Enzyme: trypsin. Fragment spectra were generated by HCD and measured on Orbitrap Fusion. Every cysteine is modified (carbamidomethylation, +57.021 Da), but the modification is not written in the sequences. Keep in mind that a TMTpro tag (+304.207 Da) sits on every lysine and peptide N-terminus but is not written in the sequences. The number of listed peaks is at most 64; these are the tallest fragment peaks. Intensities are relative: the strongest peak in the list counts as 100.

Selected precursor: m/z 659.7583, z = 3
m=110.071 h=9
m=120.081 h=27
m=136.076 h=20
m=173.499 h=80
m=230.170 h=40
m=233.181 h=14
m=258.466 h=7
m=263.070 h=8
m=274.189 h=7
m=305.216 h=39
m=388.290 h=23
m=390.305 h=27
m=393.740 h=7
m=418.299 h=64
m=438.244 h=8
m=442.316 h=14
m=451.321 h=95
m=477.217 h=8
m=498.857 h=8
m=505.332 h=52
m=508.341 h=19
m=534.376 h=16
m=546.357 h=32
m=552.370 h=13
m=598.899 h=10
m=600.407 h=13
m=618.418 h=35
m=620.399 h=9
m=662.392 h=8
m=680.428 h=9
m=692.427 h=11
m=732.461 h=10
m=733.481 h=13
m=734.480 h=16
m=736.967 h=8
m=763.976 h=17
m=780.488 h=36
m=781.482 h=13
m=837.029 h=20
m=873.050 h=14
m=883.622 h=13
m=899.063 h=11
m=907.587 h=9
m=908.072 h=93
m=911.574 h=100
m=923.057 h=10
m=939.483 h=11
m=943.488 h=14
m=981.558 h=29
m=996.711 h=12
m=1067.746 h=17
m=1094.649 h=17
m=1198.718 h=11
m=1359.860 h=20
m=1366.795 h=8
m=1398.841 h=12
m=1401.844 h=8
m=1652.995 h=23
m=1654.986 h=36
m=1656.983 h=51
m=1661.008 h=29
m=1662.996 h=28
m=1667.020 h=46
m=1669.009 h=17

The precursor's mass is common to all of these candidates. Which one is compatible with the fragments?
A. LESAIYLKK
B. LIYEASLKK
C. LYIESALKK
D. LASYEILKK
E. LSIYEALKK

E; LSIYEALKK. Matches among the b and y ions: 10 for A, 10 for B, 12 for C, 10 for D and 19 for E.

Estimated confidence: 99%
Peak identities: 451.32 is y1, 883.62 is y2, 442.32 is y2++, 996.71 is y3, 498.86 is y3++, 1067.75 is y4, 534.38 is y4++, 598.90 is y5++, 1359.86 is y6, 680.43 is y6++, 736.97 is y7++, 780.49 is y8++, 418.30 is b1, 505.33 is b2, 618.42 is b3, 781.48 is b4, 981.56 is b6, 1094.65 is b7, 763.98 is b8++, 600.41 is b3-H2O, 390.31 is a1, 136.08 is Imm-Y, 305.22 is whole tag